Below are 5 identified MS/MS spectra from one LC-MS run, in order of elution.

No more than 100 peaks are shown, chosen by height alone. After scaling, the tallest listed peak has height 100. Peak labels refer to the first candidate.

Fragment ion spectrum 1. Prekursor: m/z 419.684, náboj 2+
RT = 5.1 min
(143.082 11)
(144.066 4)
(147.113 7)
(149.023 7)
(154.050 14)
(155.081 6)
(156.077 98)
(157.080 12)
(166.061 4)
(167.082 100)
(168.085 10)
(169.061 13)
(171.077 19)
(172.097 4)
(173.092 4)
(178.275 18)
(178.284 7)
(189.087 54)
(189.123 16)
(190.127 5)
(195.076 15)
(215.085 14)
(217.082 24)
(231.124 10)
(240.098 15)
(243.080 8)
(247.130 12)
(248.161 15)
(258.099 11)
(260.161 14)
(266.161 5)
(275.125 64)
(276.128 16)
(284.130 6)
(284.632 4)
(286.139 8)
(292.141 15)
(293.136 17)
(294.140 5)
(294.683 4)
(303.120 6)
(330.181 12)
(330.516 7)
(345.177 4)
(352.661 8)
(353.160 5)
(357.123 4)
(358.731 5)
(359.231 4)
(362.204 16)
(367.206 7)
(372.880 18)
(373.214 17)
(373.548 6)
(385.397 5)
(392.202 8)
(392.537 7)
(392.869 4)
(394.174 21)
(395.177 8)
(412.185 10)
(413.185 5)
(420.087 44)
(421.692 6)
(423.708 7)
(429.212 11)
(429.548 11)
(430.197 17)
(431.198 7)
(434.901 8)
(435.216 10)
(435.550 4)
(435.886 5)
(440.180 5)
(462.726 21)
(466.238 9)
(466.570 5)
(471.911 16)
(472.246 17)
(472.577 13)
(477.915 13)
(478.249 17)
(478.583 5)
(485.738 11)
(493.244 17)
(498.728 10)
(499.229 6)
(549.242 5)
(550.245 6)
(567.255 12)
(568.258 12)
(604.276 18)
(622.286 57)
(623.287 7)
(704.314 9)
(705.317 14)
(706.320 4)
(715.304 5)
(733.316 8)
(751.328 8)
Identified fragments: y1 at 147.113, y2 at 248.161, y3 at 362.204, y4 at 493.244, y5 at 622.286, y6 at 751.328, b2 at 217.082, y3-NH3 at 345.177, y5-H2O at 604.276, y6-H2O at 733.316, a2 at 189.087, y5 isotope at 623.287
Putative peptide: SEEMNTK
P(correct): 0.99
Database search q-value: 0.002

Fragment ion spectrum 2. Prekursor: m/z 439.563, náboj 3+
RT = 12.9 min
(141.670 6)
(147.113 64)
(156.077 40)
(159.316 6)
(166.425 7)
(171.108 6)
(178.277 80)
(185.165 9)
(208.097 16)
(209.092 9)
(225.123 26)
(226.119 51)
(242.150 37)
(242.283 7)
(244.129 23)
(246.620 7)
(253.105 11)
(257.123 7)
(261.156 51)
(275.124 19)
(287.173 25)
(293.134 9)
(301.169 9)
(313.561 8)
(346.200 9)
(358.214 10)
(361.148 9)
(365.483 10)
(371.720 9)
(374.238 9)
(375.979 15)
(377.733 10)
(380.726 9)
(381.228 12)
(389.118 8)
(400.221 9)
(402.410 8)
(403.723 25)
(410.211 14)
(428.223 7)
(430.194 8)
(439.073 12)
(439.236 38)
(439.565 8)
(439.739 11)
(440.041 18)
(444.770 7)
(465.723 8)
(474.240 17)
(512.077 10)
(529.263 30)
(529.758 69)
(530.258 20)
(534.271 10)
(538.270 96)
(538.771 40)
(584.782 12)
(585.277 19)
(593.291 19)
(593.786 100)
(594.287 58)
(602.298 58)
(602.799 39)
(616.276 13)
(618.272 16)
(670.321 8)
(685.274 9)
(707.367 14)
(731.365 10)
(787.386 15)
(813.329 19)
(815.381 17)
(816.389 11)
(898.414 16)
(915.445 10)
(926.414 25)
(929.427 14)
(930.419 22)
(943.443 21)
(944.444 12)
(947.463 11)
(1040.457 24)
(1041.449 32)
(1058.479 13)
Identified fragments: y1 at 147.113, y2 at 261.156, y3 at 374.238, y4 at 534.271, y6++ at 410.211, y7++ at 474.240, y8++ at 538.270, y9++ at 602.298, b2 at 242.150, b7 at 943.443, y2-NH3 at 244.129, y7-NH3++ at 465.723, y8-H2O++ at 529.263, y8-NH3++ at 529.758, y9-H2O++ at 593.291, y9-NH3++ at 593.786, b2-NH3 at 225.123, b7-NH3 at 926.414, a7 at 915.445, precursor+++ at 439.565, internal QQ at 257.123, y8-NH3++ isotope at 530.258, y8++ isotope at 538.771, y9-NH3++ isotope at 594.287, y9++ isotope at 602.799, b7 isotope at 944.444
Putative peptide: LQQQREC(cam)LNK
P(correct): 0.99
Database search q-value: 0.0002

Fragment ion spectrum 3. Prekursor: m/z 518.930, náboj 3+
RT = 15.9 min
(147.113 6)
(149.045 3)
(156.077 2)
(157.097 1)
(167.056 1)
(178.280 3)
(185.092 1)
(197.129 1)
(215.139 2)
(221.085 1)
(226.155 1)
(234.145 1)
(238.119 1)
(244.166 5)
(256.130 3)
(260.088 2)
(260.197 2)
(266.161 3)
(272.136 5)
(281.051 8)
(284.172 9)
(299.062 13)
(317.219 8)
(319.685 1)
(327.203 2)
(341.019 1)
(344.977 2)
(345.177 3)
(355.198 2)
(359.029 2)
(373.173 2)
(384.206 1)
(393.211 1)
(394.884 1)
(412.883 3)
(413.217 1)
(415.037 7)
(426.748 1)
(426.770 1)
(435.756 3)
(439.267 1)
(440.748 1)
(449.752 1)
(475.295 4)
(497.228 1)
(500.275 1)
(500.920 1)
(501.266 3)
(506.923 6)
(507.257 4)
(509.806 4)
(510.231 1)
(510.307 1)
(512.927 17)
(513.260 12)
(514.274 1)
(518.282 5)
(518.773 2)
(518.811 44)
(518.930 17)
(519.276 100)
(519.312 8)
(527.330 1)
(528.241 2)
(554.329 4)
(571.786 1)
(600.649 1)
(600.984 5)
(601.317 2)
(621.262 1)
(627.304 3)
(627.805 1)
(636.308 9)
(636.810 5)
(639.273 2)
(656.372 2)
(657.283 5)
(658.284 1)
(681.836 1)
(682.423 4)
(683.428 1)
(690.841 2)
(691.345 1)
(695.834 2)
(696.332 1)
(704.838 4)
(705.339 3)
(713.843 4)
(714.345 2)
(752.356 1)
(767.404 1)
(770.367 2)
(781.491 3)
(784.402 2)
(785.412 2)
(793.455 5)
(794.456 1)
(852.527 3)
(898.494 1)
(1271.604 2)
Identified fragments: y1 at 147.113, y2 at 284.172, y4 at 528.241, y5 at 657.283, y6 at 770.367, b4 at 527.330, b5 at 656.372, b6 at 785.412, b6++ at 393.211, b7 at 898.494, b7++ at 449.752, b8++ at 514.274, b10 at 1271.604, b10++ at 636.308, b11++ at 704.838, y2-H2O at 266.161, y4-H2O at 510.231, y5-H2O at 639.273, y6-H2O at 752.356, b5-H2O++ at 319.685, b6-H2O at 767.404, b6-H2O++ at 384.206, b7-H2O++ at 440.748, b10-H2O++ at 627.304, b11-H2O++ at 695.834, a2 at 215.139, precursor-H2O+++ at 512.927, precursor+++ at 518.930, internal KEEL at 500.275, precursor-H2O+++ isotope at 513.260, b10-H2O++ isotope at 627.805, b10++ isotope at 636.810, y5 isotope at 658.284, b11-H2O++ isotope at 696.332, b11++ isotope at 705.339
Putative peptide: EIRKEELEEDHK
P(correct): 0.99
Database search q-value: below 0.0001 | Protein: HMG box transcription factor BBX (BBX, Q8WY36)

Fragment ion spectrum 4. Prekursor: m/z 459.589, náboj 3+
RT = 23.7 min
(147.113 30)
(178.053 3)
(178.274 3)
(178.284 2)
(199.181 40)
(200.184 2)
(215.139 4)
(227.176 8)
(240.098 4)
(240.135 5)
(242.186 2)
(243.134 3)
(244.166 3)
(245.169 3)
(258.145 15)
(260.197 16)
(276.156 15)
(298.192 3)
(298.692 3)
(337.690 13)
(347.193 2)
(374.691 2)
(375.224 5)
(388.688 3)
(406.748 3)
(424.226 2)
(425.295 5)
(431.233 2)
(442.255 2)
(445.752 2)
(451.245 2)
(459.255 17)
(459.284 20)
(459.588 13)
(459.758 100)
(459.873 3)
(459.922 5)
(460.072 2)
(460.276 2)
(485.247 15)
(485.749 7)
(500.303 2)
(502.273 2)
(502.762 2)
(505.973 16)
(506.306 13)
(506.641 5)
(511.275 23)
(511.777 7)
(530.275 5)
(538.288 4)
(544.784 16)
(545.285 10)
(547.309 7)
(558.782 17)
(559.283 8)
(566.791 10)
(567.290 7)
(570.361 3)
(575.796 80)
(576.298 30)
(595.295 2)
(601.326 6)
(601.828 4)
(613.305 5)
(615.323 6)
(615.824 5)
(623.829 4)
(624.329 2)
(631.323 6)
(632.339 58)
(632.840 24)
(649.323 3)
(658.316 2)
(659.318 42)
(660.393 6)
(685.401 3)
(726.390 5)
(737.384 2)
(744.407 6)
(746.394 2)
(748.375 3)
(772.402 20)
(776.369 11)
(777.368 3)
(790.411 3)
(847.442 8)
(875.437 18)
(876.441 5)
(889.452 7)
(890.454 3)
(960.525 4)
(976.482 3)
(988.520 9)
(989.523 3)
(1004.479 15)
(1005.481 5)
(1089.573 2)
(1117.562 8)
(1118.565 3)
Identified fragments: y1 at 147.113, y2 at 276.156, y3 at 375.224, y4 at 538.288, y6 at 737.384, y8++ at 511.275, y9++ at 575.796, y10++ at 632.339, b2 at 227.176, y2-H2O at 258.145, y5-NH3 at 649.323, y8-H2O++ at 502.273, y8-NH3++ at 502.762, y9-H2O++ at 566.791, y10-NH3++ at 623.829, a2 at 199.181, precursor+++ at 459.588, internal LE-CO at 215.139, internal LE at 243.134, internal EQRA at 485.247, a2 isotope at 200.184, precursor+++ isotope at 459.922, y8++ isotope at 511.777, y9-H2O++ isotope at 567.290, y9++ isotope at 576.298, y10-NH3++ isotope at 624.329, y10++ isotope at 632.840
Putative peptide: LLEQRAQYVEK
P(correct): 0.99
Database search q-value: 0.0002

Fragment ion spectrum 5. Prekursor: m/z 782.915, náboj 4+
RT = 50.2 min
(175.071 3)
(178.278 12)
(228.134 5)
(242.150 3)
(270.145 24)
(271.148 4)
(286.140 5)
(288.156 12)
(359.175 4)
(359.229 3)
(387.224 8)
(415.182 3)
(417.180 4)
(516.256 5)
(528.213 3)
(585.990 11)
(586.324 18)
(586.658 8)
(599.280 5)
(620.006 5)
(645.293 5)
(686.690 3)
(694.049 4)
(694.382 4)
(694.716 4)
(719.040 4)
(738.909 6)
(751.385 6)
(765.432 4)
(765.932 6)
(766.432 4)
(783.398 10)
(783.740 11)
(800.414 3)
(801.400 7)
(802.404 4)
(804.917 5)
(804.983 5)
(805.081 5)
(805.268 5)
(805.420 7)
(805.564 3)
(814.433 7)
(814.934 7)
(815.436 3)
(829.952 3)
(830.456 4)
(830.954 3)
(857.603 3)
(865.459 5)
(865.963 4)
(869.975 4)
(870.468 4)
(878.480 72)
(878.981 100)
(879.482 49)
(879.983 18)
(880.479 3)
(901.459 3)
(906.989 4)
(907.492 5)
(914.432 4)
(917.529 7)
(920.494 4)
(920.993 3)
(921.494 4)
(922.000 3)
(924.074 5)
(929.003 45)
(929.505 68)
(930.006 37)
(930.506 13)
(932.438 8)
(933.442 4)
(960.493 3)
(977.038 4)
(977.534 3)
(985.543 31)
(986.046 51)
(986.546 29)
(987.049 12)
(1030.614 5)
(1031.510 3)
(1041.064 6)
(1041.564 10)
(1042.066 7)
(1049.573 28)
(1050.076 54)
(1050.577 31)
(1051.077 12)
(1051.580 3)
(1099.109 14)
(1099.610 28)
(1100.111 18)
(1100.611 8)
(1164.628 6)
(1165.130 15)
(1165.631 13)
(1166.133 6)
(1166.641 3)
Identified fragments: y13++ at 765.432, y14++ at 829.952, y15++ at 878.480, y15+++ at 585.990, y16++ at 929.003, y17++ at 985.543, y18++ at 1049.573, y19++ at 1099.109, y20++ at 1164.628, b2 at 175.071, b3 at 288.156, b4 at 387.224, b8 at 801.400, b9 at 932.438, b10 at 1031.510, y15-NH3++ at 869.975, y16-NH3++ at 920.494, y17-NH3++ at 977.038, y18-NH3++ at 1041.064, b3-H2O at 270.145, b9-H2O at 914.432, a4 at 359.229, internal DGL at 286.140, internal MVQ at 359.175, internal EDGL at 415.182, internal DGLM at 417.180, b3-H2O isotope at 271.148, y15+++ isotope at 586.324, y15+++ 2nd isotope at 586.658, y13++ isotope at 765.932, y13++ 2nd isotope at 766.432, b8 isotope at 802.404, y14++ isotope at 830.456, y14++ 2nd isotope at 830.954, y15++ isotope at 878.981, y15++ 2nd isotope at 879.482, y15++ 3rd isotope at 879.983, y16-NH3++ isotope at 920.993, y16-NH3++ 2nd isotope at 921.494, y16-NH3++ 3rd isotope at 922.000, y16++ isotope at 929.505, y16++ 2nd isotope at 930.006, y16++ 3rd isotope at 930.506, b9 isotope at 933.442, y17-NH3++ isotope at 977.534, y17++ isotope at 986.046, y17++ 2nd isotope at 986.546, y17++ 3rd isotope at 987.049, y18-NH3++ isotope at 1041.564, y18-NH3++ 2nd isotope at 1042.066, y18++ isotope at 1050.076, y18++ 2nd isotope at 1050.577, y18++ 3rd isotope at 1051.077, y19++ isotope at 1099.610, y19++ 2nd isotope at 1100.111, y19++ 3rd isotope at 1100.611, y20++ isotope at 1165.130, y20++ 2nd isotope at 1165.631, y20++ 3rd isotope at 1166.133
Putative peptide: SSIVEDGLMVQITPETMNGLRLALREQK
P(correct): 0.90
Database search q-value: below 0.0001 | Protein: Zinc finger FYVE domain-containing protein 16 (ZFYVE16, Q7Z3T8)

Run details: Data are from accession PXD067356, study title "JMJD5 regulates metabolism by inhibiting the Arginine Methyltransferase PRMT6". Species in the dataset: Homo sapiens and Mus musculus. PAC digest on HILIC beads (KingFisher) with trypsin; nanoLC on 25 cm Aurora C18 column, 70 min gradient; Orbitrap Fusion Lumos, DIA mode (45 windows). Sample details: genotype: JMJD5 catalytically dead mutant. Cleaved with trypsin. The mass spectrometer used was Orbitrap Fusion Lumos, with HCD as the fragmentation method.